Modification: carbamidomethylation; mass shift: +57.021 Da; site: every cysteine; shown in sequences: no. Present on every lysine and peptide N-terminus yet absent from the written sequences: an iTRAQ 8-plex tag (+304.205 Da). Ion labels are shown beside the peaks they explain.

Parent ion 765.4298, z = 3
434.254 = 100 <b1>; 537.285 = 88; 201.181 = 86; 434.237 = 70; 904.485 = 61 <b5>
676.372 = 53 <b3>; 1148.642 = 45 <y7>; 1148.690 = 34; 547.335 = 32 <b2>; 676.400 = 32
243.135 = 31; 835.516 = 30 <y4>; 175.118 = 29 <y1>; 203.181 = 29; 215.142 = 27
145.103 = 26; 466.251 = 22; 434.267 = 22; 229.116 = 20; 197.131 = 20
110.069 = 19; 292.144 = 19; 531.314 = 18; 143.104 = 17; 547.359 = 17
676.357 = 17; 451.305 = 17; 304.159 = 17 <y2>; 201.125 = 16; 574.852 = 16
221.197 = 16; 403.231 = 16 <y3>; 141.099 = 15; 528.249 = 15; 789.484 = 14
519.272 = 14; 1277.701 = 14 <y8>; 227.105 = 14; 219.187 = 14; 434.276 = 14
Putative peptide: EIEIDIEPTDKVER
Reliability: firm
Modified residues: only the fixed ones
Molecular formula: C86[13C]14H168N24[15N]2O34
Theoretical neutral mass: 2293.2627 Da
Error: +2.1 ppm
Matched intensity: 34%
Backbone bonds with an ion: 10 of 13
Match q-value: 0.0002
Source protein: Ubiquitin-like protein NEDD8 (Nedd8, Q71UE8)
Protein positions: 12-25
Taxon: Rattus norvegicus
Precursor neutral mass: 2293.268 Da

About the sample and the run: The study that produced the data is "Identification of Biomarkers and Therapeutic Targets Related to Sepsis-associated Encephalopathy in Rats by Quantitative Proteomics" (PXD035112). The origin of the sample is Rattus norvegicus. Sample conditions: strain: Sprague-Dawley; material: whole brain tissue; time: 24 h after surgery; mixed groups: cecal ligation and puncture sepsis and sham surgery. Proteins were cut into peptides with trypsin. Note that the instrument was TripleTOF 5600.